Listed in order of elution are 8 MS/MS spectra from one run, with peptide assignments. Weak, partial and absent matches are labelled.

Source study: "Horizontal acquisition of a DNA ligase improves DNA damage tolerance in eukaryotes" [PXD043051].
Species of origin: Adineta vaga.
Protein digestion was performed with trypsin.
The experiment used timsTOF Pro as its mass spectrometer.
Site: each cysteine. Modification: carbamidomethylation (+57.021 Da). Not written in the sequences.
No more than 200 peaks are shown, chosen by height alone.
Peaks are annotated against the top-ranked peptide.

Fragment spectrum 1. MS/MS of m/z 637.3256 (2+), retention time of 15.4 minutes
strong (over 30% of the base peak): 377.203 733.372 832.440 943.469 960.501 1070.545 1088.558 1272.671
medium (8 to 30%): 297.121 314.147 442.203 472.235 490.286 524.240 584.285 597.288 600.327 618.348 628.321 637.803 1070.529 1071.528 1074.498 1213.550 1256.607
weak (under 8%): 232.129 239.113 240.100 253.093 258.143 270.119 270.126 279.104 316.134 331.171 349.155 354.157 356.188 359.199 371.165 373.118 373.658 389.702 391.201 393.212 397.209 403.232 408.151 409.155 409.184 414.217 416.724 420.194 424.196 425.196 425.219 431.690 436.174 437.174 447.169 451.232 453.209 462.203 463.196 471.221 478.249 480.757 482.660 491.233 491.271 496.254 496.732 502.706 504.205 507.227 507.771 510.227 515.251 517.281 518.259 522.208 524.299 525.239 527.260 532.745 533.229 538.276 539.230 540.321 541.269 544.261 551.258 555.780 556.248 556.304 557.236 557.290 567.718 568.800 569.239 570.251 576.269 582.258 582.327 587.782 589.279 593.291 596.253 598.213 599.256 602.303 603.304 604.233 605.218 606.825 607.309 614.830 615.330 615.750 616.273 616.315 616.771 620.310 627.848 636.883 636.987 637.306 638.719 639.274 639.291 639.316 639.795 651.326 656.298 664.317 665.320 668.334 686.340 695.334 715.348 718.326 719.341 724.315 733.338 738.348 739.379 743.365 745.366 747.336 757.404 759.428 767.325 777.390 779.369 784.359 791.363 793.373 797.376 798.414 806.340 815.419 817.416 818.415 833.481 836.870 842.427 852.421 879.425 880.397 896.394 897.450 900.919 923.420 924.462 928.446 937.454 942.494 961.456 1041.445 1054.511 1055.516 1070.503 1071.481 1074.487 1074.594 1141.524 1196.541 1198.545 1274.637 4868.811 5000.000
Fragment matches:
- 377.203: y3
- 490.286: y4
- 618.348: y5
- 733.372: y6
- 832.440: y7
- 416.724: y7^2+
- 960.501: y8
- 480.757: y8^2+
- 1088.558: y9
- 314.147: b3
- 442.203: b4
- 541.269: b5
- 656.298: b6
- 784.359: b7
- 897.450: b8
- 258.143: y2-H2O
- 600.327: y5-H2O
- 815.419: y7-NH3
- 942.494: y8-H2O
- 943.469: y8-NH3
- 472.235: y8-NH3^2+
- 1070.545: y9-H2O
- 593.291: y10-NH3^2+
- 297.121: b3-NH3
- 424.196: b4-H2O
- 524.240: b5-NH3
- 639.274: b6-NH3
- 767.325: b7-NH3
- 879.425: b8-H2O
- 628.321: p-H2O^2+
- 371.165: int. NQQ
- 471.221: int. QQVD
- 525.239: b5-NH3 M+1
Interpretation: ANQQVDQITEK
Reliability: 0.99
Chemical formula: C52H88N16O21; Theoretical neutral mass: 1272.6310 Da; Share of listed intensity explained: 51%; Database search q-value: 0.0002; From protein: Uncharacterized protein (XAT740_LOCUS50882, A0A816CQQ9); Protein positions: 195-205; Residues whose order the peaks leave open: A1-N2, T9-K11

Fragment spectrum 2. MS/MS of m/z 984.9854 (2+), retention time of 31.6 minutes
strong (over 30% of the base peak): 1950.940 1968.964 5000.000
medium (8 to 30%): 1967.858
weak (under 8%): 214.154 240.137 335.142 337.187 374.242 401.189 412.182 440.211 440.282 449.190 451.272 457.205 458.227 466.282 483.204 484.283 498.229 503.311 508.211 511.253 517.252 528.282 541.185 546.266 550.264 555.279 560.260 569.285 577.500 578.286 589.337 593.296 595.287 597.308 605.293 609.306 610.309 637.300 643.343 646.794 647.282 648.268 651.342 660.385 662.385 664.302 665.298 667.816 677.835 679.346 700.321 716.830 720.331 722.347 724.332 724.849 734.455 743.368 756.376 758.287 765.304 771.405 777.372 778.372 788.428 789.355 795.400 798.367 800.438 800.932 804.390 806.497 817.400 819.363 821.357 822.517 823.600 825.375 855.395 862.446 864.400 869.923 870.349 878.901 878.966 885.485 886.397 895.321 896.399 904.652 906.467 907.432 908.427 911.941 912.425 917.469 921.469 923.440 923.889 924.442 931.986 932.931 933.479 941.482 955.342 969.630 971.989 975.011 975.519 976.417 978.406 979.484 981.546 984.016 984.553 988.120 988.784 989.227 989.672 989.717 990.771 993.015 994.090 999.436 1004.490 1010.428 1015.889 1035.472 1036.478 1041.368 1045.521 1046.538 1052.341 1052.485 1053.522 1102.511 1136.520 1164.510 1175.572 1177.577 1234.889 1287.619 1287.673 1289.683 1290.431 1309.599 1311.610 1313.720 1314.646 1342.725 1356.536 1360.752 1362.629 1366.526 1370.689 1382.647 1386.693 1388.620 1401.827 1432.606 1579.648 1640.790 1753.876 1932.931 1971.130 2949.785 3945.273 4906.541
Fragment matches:
- 374.242: y3
- 589.337: y5
- 788.428: y7
- 917.469: y8
- 1045.521: y9
- 1287.673: y11
- 756.376: y13^2+
- 1640.790: y14
- 1753.876: y15
- 458.227: b4
- 595.287: b5
- 795.400: b7
- 1052.485: b9
- 1309.599: b11
- 798.367: b14^2+
- 911.941: b16^2+
- 643.343: y6-NH3
- 771.405: y7-NH3
- 679.346: y12-NH3^2+
- 912.425: y16-NH3^2+
- 440.211: b4-H2O
- 664.302: b6-H2O
- 665.298: b6-NH3
- 778.372: b7-NH3
- 907.432: b8-NH3
- 1035.472: b9-NH3
- 1164.510: b10-NH3
- 646.794: b11-NH3^2+
- 1362.629: b12-H2O
- 789.355: b14-H2O^2+
- 1968.964: p
- 1036.478: b9-NH3 M+1
Interpretation: QSLEHSLEQEQASQINK
Reliability: 0.90
Chemical formula: C81H133N25O32; Theoretical neutral mass: 1967.9548 Da; Share of listed intensity explained: 48%; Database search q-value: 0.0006; Residues whose order the peaks leave open: Q1-S2, S13-Q14, I15-N16

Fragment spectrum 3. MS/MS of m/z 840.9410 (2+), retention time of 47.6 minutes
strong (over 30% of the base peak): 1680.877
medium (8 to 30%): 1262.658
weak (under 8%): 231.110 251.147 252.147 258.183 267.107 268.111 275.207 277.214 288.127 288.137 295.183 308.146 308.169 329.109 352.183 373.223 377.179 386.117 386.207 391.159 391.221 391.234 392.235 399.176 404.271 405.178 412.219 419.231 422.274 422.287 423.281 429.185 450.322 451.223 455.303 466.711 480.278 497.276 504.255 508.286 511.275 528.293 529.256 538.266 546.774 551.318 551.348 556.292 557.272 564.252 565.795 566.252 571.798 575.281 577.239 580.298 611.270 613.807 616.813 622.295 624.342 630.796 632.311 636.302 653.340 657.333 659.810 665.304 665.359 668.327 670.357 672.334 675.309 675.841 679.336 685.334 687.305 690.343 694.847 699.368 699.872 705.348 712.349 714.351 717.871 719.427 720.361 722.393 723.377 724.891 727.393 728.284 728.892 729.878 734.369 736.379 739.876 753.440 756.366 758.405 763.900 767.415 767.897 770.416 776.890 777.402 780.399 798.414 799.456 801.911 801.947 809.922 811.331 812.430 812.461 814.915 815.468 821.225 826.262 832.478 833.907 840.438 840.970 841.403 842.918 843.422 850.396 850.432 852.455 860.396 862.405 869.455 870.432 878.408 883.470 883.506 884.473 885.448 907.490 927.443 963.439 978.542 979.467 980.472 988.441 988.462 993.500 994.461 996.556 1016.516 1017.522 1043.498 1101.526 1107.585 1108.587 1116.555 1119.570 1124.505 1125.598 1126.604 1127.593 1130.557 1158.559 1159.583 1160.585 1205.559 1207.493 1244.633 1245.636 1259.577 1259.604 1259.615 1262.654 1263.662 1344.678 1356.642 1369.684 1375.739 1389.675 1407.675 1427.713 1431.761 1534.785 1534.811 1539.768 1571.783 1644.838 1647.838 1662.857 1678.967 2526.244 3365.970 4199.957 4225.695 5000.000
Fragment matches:
- 275.207: y2
- 422.274: y3
- 551.318: y4
- 665.359: y5
- 812.430: y6
- 883.470: y7
- 996.556: y8
- 1125.598: y9
- 1262.654: y10
- 1375.739: y11
- 767.415: y13^2+
- 419.231: b4
- 556.292: b5
- 685.334: b6
- 798.414: b7
- 869.455: b8
- 1016.516: b9
- 1130.557: b10
- 565.795: b10^2+
- 1259.604: b11
- 1534.785: b13
- 767.897: b13^2+
- 258.183: y2-NH3
- 978.542: y8-H2O
- 1107.585: y9-H2O
- 1244.633: y10-H2O
- 758.405: y13-H2O^2+
- 231.110: b2-H2O
- 288.137: b3-H2O
- 780.399: b7-H2O
- 557.272: b10-NH3^2+
- 1389.675: b12-NH3
- 694.847: b12-H2O^2+
- 391.234: a4
- 528.293: a5
- 657.333: a6
- 1680.877: p
- 392.235: a4 M+1
- 423.281: y3 M+1
- 884.473: y7 M+1
- 1017.522: b9 M+1
- 1108.587: y9-H2O M+1
- 1126.604: y9 M+1
- 1245.636: y10-H2O M+1
Interpretation: FTGIHEIAFNEFKK
Reliability: 0.99
Chemical formula: C80H117N19O21; Theoretical neutral mass: 1679.8671 Da; Share of listed intensity explained: 61%; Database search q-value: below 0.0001; Residues whose order the peaks leave open: T2-G3

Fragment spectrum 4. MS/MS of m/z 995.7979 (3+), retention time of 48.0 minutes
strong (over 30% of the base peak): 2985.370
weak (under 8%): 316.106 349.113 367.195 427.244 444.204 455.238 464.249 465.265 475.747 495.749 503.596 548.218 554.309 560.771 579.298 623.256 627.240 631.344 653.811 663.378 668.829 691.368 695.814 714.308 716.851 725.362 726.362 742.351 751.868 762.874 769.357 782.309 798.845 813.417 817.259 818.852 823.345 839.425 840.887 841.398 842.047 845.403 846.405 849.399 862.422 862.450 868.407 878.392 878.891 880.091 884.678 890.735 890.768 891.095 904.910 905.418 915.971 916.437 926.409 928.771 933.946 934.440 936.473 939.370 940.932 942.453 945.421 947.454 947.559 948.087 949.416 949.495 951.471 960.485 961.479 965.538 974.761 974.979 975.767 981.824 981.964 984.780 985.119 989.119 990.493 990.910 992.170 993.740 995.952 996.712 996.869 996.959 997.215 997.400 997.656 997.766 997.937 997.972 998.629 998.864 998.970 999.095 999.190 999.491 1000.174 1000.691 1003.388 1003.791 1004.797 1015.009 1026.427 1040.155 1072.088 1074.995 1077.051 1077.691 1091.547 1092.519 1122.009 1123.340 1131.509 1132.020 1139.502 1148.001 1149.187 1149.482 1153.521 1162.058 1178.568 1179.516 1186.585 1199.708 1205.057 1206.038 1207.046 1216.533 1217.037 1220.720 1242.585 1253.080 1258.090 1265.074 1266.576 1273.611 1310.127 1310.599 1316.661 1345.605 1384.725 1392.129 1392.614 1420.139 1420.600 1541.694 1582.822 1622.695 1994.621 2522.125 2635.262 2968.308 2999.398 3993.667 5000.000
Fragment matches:
- 367.195: y3
- 464.249: y4
- 725.362: y6
- 862.422: y7
- 990.493: y9
- 495.749: y9^2+
- 1091.547: y10
- 1178.568: y11
- 653.811: y12^2+
- 769.357: y14^2+
- 1148.001: y21^2+
- 1216.533: y22^2+
- 455.238: b4
- 554.309: b5
- 691.368: b6
- 560.771: b10^2+
- 2522.125: b23
- 1420.139: b26^2+
- 845.403: y7-NH3
- 916.437: y8-NH3
- 1074.995: y20-NH3^2+
- 1139.502: y21-NH3^2+
- 1316.661: b12-H2O
- 751.868: b14-NH3^2+
- 1122.009: b21-H2O^2+
- 427.244: a4
- 663.378: a6
- 2985.370: p
- 1217.037: y22^2+ M+1
Interpretation: FGLHVHEQGDLTNACQSTGAHFNPYGK
Reliability: 0.60

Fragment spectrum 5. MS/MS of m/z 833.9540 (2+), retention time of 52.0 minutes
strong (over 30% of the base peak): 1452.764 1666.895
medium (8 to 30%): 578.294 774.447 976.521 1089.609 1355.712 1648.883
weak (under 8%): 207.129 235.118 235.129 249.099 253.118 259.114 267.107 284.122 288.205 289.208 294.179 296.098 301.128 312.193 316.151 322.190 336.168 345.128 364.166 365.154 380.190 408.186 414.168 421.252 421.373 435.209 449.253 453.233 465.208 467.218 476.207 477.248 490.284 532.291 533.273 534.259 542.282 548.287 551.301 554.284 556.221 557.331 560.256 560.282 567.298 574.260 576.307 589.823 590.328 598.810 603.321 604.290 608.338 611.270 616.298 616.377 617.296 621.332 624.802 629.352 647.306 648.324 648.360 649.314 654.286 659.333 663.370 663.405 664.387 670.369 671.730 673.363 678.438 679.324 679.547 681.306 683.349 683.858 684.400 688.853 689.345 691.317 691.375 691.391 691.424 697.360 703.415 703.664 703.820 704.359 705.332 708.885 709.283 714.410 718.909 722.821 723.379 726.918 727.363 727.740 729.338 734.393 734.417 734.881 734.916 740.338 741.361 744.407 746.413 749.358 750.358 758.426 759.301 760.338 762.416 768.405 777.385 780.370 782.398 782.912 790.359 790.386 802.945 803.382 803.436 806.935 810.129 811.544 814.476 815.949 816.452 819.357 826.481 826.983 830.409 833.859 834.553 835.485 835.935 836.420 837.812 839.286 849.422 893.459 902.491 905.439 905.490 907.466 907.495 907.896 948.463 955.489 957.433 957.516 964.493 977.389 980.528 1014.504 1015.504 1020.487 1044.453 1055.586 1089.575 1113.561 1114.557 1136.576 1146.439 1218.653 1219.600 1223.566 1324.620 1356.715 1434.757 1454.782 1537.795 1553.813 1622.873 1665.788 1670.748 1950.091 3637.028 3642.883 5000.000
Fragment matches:
- 288.205: y2
- 616.377: y5
- 703.415: y6
- 774.447: y7
- 905.490: y8
- 976.521: y9
- 1089.609: y10
- 1218.653: y11
- 1355.712: y12
- 1452.764: y13
- 1553.813: y14
- 312.193: b3
- 449.253: b4
- 578.294: b5
- 691.375: b6
- 762.416: b7
- 893.459: b8
- 964.493: b9
- 1434.757: y13-H2O
- 768.405: y14-H2O^2+
- 294.179: b3-H2O
- 560.282: b5-H2O
- 673.363: b6-H2O
- 744.407: b7-H2O
- 624.802: b12-H2O^2+
- 734.417: a7
- 1666.895: p
- 235.118: int. PH
- 249.099: int. HE-H2O
- 267.107: int. HE
- 336.168: int. TPH
- 465.208: int. TPHE
- 477.248: int. PHEL
- 548.287: int. PHELA
- 679.324: int. PHELAM
- 1356.715: y12 M+1
Interpretation: LTPHELAMASNTIIR
Reliability: 0.99
Chemical formula: C72H123N21O22S; Theoretical neutral mass: 1665.8872 Da; Share of listed intensity explained: 69%; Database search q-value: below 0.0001; Residues whose order the peaks leave open: N11-I13, I14-R15

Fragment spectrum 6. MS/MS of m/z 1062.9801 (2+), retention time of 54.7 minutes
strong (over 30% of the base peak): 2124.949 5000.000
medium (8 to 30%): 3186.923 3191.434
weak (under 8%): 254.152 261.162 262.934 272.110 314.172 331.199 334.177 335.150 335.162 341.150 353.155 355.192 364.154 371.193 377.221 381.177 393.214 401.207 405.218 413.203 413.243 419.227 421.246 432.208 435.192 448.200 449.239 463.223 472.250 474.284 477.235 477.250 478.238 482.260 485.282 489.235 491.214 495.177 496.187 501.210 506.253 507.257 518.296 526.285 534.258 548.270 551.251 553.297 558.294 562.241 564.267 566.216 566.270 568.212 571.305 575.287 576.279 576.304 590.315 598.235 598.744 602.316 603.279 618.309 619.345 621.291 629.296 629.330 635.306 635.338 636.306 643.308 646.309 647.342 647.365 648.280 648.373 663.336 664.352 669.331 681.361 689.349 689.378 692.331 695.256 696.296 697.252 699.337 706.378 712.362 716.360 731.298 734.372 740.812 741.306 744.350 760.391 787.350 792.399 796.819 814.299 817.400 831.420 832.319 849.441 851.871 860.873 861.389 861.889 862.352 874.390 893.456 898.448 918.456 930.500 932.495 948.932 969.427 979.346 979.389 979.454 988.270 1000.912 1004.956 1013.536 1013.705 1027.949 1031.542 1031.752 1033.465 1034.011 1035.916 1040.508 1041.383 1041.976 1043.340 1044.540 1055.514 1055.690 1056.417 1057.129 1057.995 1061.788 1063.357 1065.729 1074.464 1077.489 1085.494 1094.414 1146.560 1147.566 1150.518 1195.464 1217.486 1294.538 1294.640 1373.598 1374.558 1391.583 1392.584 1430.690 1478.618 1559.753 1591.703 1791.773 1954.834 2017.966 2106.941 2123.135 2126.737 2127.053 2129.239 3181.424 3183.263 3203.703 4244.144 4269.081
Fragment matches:
- 335.150: y2
- 495.177: y3
- 566.216: y4
- 695.256: y5
- 832.319: y6
- 979.389: y7
- 1094.414: y8
- 1195.464: y9
- 598.235: y9^2+
- 1294.538: y10
- 1391.583: y11
- 696.296: y11^2+
- 1478.618: y12
- 1591.703: y13
- 860.873: y14^2+
- 1791.773: y15
- 1954.834: y16
- 334.177: b3
- 405.218: b4
- 534.258: b5
- 647.342: b6
- 734.372: b7
- 831.420: b8
- 930.500: b9
- 1031.542: b10
- 1146.560: b11
- 1430.690: b13
- 1559.753: b14
- 1374.558: y11-NH3
- 731.298: y12-NH3^2+
- 787.350: y13-H2O^2+
- 851.871: y14-H2O^2+
- 629.330: b6-H2O
- 716.360: b7-H2O
- 1013.536: b10-H2O
- 377.221: a4
- 619.345: a6
- 706.378: a7
- 2124.949: p
- 1147.566: b11 M+1
- 1392.584: y11 M+1
Interpretation: AVYAELSPVTDFHEACCR
Reliability: 0.90
Chemical formula: C91H137N25O30S2; Theoretical neutral mass: 2123.9405 Da; Share of listed intensity explained: 53%; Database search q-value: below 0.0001; Residues whose order the peaks leave open: A1-V2, C17-R18

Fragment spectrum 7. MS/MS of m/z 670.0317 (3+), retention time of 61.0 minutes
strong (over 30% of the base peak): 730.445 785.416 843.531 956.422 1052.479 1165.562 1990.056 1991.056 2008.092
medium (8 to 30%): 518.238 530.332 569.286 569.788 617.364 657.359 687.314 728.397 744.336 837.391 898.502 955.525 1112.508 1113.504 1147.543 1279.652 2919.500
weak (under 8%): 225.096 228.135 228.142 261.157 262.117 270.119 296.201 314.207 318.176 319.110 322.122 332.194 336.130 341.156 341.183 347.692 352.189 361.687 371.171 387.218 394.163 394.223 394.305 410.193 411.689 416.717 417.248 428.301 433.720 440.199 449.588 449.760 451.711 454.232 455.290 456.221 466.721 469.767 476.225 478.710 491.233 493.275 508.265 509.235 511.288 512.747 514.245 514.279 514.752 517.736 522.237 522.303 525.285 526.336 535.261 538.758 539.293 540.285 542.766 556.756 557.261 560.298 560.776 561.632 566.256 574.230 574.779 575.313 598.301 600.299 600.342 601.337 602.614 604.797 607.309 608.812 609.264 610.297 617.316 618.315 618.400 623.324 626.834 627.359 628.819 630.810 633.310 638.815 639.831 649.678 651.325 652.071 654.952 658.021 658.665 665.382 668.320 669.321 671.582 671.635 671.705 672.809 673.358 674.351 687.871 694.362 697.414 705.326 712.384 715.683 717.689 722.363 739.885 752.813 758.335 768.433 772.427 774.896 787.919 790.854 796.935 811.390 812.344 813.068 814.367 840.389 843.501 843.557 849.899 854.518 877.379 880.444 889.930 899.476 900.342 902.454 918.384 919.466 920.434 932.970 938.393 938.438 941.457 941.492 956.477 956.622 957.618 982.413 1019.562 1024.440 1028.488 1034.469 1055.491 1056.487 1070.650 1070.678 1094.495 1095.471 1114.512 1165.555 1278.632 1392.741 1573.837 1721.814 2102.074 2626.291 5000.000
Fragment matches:
- 261.157: y2
- 318.176: y3
- 417.248: y4
- 530.332: y5
- 617.364: y6
- 730.445: y7
- 843.531: y8
- 956.622: y9
- 1070.650: y10
- 651.325: b5
- 722.363: b6
- 361.687: b6^2+
- 837.391: b7
- 938.438: b8
- 1052.479: b9
- 1165.562: b10
- 1278.632: b11
- 639.831: b11^2+
- 739.885: b13^2+
- 600.342: y6-NH3
- 633.310: b5-H2O
- 705.326: b6-NH3
- 410.193: b7-H2O^2+
- 920.434: b8-H2O
- 1034.469: b9-H2O
- 517.736: b9-H2O^2+
- 518.238: b9-NH3^2+
- 1147.543: b10-H2O
- 574.779: b10-NH3^2+
- 1573.837: b14-H2O
- 787.919: b14-NH3^2+
- 694.362: a6
- 2008.092: p
- 314.207: int. IIS
- 957.618: y9 M+1
Interpretation: ELRDHADTNIIISLVGNK
Reliability: 0.99
Chemical formula: C86H146N26O29; Theoretical neutral mass: 2007.0749 Da; Share of listed intensity explained: 42%; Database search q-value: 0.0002; Residues whose order the peaks leave open: E1-H5, N17-K18

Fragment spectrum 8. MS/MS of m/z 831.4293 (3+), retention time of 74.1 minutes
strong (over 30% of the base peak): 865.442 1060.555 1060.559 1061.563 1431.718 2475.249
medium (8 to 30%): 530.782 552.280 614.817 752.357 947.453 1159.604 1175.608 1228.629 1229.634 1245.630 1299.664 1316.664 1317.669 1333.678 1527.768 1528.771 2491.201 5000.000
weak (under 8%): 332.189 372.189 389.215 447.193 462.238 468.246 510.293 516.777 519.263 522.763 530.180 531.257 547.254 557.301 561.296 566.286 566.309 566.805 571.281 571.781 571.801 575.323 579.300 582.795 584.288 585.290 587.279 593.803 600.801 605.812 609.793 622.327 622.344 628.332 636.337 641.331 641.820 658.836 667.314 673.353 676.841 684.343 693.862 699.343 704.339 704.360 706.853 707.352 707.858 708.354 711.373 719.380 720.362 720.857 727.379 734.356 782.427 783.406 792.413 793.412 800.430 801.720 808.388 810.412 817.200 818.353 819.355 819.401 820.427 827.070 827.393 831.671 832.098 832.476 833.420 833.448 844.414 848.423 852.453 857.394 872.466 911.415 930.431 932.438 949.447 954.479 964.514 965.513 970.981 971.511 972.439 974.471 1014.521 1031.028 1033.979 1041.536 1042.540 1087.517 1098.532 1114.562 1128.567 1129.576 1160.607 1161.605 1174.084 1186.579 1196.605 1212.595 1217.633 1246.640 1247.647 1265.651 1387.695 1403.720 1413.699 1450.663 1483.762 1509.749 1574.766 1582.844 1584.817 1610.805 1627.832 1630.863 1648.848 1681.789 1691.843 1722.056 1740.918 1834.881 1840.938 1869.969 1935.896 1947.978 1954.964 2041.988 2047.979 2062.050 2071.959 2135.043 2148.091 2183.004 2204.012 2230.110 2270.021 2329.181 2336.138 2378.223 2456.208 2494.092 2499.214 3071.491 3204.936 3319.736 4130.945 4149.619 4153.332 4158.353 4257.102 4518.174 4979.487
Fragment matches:
- 332.189: y3
- 389.215: y4
- 552.280: y5
- 752.357: y7
- 865.442: y8
- 964.514: y9
- 1061.563: y10
- 1175.608: y11
- 1333.678: y13
- 711.373: y20^3+
- 462.238: b4
- 575.323: b5
- 704.360: b6
- 819.401: b7
- 947.453: b8
- 1159.604: b10
- 1317.669: b12
- 1431.718: b13
- 1627.832: b15
- 1740.918: b16
- 1869.969: b17
- 372.189: y4-NH3
- 734.356: y7-H2O
- 848.423: y8-NH3
- 579.300: y11-H2O^2+
- 1316.664: y13-NH3
- 658.836: y13-NH3^2+
- 1174.084: y22-NH3^2+
- 930.431: b8-NH3
- 571.801: b10-NH3^2+
- 1228.629: b11-H2O
- 614.817: b11-H2O^2+
- 1299.664: b12-H2O
- 1413.699: b13-H2O
- 707.352: b13-H2O^2+
- 1610.805: b15-NH3
- 1403.720: a13
- 1246.640: p^2+
- 510.293: int. PVLEA
- 673.353: int. PVLEAY
- 707.858: b13-H2O^2+ M+1
- 965.513: y9 M+1
- 1160.607: b10 M+1
- 1161.605: b10 M+2
- 1229.634: b11-H2O M+1
Interpretation: KTMTLEDQIVSANPVLEAYGNAK
Reliability: 0.99
Chemical formula: C108H178N28O37S; Theoretical neutral mass: 2491.2628 Da; Share of listed intensity explained: 45%; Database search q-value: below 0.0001; Residues whose order the peaks leave open: K1-M3, I9-V10, S11-A12, N21-K23